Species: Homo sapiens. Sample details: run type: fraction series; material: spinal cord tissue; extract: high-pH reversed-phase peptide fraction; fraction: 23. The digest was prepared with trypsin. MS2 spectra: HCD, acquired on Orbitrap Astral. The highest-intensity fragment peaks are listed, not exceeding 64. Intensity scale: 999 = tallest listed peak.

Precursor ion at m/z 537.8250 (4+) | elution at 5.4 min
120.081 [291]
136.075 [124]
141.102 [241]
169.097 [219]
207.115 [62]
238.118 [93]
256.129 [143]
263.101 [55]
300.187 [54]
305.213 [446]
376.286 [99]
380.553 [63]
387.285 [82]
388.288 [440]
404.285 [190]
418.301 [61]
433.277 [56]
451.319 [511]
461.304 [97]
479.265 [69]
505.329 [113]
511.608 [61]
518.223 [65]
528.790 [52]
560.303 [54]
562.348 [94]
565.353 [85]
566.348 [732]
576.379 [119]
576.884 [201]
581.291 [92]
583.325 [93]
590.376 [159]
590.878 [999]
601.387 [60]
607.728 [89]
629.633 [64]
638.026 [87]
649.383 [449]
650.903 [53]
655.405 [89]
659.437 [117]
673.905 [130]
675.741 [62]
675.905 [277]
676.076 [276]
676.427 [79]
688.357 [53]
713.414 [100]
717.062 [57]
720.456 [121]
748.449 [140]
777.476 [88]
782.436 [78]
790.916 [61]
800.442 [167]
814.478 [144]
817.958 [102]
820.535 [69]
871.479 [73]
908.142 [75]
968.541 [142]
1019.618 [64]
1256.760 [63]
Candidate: [TMTpro]-VTSGVK[TMTpro]PASFDK[TMTpro] (very high)
Modifications: a TMTpro tag on the N-terminus, a TMTpro tag on K6 and a TMTpro tag on K12
Monoisotopic mass: 2147.2772 Da
Precursor mass error: -2.9 ppm
Explained intensity: 57%
Observed mass: 2147.271 Da
Peak assignments:
120.081 [291] [immonium F]
136.075 [124] [?]
141.102 [241] [int(PA-28)]
169.097 [219] [int(PA)]
207.115 [62] [?]
238.118 [93] [int(PAS-18)]
256.129 [143] [int(PAS)]
263.101 [55] [int(FD)]
300.187 [54] [?]
305.213 [446] [intact tag]
376.286 [99] [a1]
380.553 [63] [?]
387.285 [82] [?]
388.288 [440] [?]
404.285 [190] [b1]
418.301 [61] [?]
433.277 [56] [?]
451.319 [511] [y1]
461.304 [97] [?]
479.265 [69] [?]
505.329 [113] [b2]
511.608 [61] [?]
518.223 [65] [int(PASFD)]
528.790 [52] [?]
560.303 [54] [?]
562.348 [94] [?]
565.353 [85] [?]
566.348 [732] [y2]
576.379 [119] [?]
576.884 [201] [?]
581.291 [92] [?]
583.325 [93] [?]
590.376 [159] [?]
590.878 [999] [b6^2]
601.387 [60] [?]
607.728 [89] [?]
629.633 [64] [?]
638.026 [87] [?]
649.383 [449] [b4]
650.903 [53] [?]
655.405 [89] [?]
659.437 [117] [?]
673.905 [130] [?]
675.741 [62] [?]
675.905 [277] [?]
676.076 [276] [?]
676.427 [79] [int(SGVK[TMTpro])]
688.357 [53] [?]
713.414 [100] [y3]
717.062 [57] [?]
720.456 [121] [a5]
748.449 [140] [b5]
777.476 [88] [?]
782.436 [78] [y4-18]
790.916 [61] [?]
800.442 [167] [y4]
814.478 [144] [?]
817.958 [102] [?]
820.535 [69] [?]
871.479 [73] [y5]
908.142 [75] [?]
968.541 [142] [y6]
1019.618 [64] [?]
1256.760 [63] [?]